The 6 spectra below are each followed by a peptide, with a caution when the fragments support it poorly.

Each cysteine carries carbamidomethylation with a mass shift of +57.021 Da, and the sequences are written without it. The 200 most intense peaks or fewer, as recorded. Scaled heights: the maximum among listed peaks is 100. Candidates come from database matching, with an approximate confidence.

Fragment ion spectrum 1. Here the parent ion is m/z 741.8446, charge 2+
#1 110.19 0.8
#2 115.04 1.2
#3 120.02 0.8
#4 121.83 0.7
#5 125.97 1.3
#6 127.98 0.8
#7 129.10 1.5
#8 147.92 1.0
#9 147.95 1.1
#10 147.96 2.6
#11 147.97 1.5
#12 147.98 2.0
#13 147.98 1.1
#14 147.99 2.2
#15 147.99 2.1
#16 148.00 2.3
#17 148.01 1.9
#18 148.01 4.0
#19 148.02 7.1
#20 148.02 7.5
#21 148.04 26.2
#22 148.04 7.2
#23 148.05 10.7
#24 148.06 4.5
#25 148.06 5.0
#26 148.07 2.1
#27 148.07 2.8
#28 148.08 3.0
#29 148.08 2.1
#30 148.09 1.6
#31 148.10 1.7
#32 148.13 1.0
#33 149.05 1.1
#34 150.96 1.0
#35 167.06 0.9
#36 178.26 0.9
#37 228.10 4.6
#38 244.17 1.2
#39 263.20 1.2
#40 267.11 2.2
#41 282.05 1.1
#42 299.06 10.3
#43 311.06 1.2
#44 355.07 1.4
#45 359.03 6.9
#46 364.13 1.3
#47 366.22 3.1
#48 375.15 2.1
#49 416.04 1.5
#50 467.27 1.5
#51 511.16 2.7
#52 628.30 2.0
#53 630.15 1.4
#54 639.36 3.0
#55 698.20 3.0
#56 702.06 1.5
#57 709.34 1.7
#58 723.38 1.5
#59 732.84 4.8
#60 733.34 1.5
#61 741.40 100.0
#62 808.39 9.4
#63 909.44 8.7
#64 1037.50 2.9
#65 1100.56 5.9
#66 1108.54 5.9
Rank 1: SSAEAQTPEDTPNK[+8.0142], high
Modifications: a heavy SILAC label on K14
Precursor mass error: +1.4 ppm
Organism: Homo sapiens
Assignments: 808.39 -> y7, 909.44 -> y8, 1108.54 -> y10, 732.84 -> p-H2O^2, 228.10 -> b3-H2O, 366.22 -> y3, 1037.50 -> y9, 375.15 -> b4, 467.27 -> y4, 733.34 -> p-H2O^2 13C

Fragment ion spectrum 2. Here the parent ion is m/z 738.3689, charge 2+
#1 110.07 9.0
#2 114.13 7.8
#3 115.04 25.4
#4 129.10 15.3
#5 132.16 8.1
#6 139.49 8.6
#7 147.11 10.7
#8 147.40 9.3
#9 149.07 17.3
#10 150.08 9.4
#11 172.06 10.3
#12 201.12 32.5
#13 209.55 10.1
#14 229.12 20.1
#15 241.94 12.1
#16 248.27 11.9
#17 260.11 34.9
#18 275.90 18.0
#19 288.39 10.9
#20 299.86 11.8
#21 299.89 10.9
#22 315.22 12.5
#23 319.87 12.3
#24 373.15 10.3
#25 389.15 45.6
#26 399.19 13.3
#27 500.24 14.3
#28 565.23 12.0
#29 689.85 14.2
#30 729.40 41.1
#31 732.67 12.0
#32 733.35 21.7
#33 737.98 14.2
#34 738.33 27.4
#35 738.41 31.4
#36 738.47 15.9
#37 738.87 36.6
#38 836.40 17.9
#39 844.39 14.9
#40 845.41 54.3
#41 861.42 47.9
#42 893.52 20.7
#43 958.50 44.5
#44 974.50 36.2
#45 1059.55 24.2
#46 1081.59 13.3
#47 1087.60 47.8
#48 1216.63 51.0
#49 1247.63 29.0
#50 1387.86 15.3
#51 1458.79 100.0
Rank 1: MQELLQTQDFSK[+8.0142], high
Modifications: a heavy SILAC label on K12
Precursor mass error: +1.0 ppm
Organism: Homo sapiens
Assignments: 1216.63 -> y10, 861.42 -> y7, 389.15 -> b3, 974.50 -> y8, 260.11 -> b2, 733.35 -> y6, 844.39 -> y7-NH3

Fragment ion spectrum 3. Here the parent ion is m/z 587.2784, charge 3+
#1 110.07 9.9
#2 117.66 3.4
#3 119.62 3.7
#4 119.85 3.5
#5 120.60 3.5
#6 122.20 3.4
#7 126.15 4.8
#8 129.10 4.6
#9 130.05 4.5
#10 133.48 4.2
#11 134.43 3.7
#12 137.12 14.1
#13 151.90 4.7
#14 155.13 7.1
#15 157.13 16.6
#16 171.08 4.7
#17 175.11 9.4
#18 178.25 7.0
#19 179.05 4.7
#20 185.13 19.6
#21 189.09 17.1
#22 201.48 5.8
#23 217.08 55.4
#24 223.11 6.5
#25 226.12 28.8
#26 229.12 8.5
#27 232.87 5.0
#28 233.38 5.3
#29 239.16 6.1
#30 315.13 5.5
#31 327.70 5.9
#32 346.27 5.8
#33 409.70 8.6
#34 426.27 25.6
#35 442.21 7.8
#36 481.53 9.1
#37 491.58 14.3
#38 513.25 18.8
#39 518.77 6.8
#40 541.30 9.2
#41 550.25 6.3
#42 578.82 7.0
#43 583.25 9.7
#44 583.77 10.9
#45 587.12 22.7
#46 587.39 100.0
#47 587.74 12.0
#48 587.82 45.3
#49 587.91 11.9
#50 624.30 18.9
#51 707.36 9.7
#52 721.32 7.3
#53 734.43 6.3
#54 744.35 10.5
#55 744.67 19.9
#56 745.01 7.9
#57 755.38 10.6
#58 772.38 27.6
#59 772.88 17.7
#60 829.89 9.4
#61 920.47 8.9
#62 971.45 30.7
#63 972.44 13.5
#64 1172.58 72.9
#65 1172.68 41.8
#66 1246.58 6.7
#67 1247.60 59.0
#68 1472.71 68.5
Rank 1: TDAPQPDVK[+8.0142]EEEEEK[+8.0142], moderate
Assignments: 1472.71 -> y12, 1247.60 -> y10, 217.08 -> b2, 772.38 -> y13^2, 624.30 -> y10^2, 772.88 -> y13^2 13C, 189.09 -> a2, 491.58 -> y12^3, 137.12 -> y1-H2O, 829.89 -> y14^2, 155.13 -> y1

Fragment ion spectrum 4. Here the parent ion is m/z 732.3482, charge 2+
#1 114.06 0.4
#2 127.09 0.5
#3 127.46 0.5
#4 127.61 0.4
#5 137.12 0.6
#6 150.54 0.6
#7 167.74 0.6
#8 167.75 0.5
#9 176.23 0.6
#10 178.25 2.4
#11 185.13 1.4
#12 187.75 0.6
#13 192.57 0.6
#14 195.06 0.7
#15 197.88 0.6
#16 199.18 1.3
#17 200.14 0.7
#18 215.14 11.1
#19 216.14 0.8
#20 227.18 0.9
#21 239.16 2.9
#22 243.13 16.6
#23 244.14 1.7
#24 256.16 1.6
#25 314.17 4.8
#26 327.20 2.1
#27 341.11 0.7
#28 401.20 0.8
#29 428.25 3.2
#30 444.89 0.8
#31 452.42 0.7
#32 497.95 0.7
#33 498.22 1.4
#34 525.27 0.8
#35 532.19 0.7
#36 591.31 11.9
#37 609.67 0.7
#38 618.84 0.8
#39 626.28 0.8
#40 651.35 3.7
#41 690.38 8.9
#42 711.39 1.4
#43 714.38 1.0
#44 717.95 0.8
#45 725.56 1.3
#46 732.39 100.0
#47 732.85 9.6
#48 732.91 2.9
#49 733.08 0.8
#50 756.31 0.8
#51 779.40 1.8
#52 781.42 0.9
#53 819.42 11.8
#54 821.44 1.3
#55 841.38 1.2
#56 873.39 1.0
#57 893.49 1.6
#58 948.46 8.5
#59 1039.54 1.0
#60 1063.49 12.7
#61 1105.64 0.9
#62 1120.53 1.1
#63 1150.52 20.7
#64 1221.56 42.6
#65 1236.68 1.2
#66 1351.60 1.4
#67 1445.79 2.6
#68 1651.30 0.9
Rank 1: LEASDEEVYTAAR[+10.0083], very high
Modifications: a heavy SILAC label on R13
Precursor mass error: +0.2 ppm
Organism: Homo sapiens
Assignments: 1221.56 -> y11, 1150.52 -> y10, 243.13 -> b2, 1063.49 -> y9, 591.31 -> y5, 819.42 -> y7, 215.14 -> a2, 690.38 -> y6, 948.46 -> y8, 314.17 -> b3, 428.25 -> y4, 327.20 -> y3, 244.14 -> b2 13C, 256.16 -> y2, 498.22 -> b5-H2O, 185.13 -> y1, 873.39 -> b8, 756.31 -> b7-H2O, 401.20 -> b4, 216.14 -> a2 13C

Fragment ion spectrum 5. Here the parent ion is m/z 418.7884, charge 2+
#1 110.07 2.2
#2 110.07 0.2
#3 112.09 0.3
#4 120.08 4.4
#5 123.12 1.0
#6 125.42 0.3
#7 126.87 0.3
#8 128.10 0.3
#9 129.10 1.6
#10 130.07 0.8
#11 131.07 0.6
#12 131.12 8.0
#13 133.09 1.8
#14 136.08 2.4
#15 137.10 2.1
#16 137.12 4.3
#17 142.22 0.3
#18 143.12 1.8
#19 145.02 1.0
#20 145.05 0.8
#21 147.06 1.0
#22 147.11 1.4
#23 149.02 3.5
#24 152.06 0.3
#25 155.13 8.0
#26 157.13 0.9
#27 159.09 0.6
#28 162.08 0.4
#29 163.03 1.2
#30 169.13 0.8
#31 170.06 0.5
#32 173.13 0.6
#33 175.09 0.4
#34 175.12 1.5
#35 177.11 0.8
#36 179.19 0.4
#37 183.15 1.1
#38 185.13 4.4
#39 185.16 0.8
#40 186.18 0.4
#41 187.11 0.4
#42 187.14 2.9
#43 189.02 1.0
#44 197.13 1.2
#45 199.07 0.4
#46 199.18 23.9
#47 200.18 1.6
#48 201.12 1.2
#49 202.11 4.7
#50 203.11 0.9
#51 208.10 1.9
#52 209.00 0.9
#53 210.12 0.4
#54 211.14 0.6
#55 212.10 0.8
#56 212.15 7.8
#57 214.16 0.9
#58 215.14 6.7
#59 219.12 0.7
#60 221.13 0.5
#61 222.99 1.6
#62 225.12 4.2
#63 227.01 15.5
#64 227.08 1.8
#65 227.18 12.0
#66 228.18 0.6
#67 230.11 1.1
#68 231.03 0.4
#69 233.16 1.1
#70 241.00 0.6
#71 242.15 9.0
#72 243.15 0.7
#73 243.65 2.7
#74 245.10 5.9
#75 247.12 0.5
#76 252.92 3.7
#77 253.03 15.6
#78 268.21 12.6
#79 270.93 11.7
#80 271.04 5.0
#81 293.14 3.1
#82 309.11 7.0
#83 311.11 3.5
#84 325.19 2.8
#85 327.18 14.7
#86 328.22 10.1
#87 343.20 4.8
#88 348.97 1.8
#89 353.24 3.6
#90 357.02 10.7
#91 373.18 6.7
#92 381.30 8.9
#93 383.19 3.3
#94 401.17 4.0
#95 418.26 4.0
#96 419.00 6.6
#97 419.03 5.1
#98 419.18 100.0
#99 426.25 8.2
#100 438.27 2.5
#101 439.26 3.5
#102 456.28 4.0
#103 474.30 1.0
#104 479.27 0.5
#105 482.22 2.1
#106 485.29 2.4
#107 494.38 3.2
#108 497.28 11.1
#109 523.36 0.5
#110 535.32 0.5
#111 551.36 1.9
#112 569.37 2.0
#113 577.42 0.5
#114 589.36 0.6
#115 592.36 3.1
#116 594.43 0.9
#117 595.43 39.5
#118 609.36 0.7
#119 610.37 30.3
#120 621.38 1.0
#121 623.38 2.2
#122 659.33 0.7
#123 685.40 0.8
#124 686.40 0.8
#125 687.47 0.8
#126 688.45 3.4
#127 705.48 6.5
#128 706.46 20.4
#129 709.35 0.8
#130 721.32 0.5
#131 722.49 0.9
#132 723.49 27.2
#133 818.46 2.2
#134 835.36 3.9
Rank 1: IQTIILK[+8.0142], very high
Modifications: a heavy SILAC label on K7
Precursor mass error: +0.0 ppm
Organism: Homo sapiens
Assignments: 595.43 -> y5, 723.49 -> y6, 706.46 -> y6-NH3, 268.21 -> y2, 328.22 -> int TII, 242.15 -> b2, 381.30 -> y3, 155.13 -> y1, 705.48 -> y6-H2O, 343.20 -> b3, 137.12 -> y1-H2O, 225.12 -> b2-NH3, 456.28 -> b4, 353.24 -> y6-H2O^2, 439.26 -> b4-NH3, 494.38 -> y4, 325.19 -> b3-H2O, 438.27 -> b4-H2O, 569.37 -> b5, 551.36 -> b5-H2O, 214.16 -> a2, 577.42 -> y5-H2O

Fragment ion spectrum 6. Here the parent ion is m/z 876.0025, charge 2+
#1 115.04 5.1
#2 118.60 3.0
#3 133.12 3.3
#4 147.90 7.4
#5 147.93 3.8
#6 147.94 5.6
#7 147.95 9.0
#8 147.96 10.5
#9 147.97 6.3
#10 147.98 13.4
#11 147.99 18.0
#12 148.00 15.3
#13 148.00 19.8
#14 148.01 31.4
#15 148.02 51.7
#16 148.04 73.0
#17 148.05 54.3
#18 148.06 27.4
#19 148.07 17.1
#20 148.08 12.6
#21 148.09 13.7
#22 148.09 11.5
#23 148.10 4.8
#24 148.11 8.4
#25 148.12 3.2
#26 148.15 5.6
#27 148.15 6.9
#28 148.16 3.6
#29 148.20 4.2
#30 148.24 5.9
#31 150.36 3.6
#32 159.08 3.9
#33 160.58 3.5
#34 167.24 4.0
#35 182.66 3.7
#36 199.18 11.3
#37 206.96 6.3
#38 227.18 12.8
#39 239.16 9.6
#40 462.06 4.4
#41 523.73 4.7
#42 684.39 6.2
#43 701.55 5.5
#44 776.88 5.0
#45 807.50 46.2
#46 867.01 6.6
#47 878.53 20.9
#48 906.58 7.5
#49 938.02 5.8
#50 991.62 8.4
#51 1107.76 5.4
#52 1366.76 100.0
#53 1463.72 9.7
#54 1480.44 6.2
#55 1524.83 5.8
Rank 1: ILGTPDYLAPELLLGR[+10.0083], moderate
Assignments: 1366.76 -> y12, 807.50 -> y7, 878.53 -> y8, 227.18 -> b2, 199.18 -> a2, 991.62 -> y9, 1524.83 -> y14

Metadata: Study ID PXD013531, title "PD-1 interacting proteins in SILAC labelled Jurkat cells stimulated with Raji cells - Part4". Taxon: Homo sapiens. The study identifies proteins that interact with PD-1 in Jurkat T cells expressing Twin-Strep-tagged PD-1 after contact with SILAC heavy-labelled Raji B cells, expressing or lacking PD-L1, that present the superantigen SEE. Cells were analysed before stimulation and after 2 min of stimulation, in three independent replicates. Proteolysis: trypsin. These spectra were measured on Orbitrap Fusion Lumos. Charge deconvolution was applied to those fragments whose charge was readable.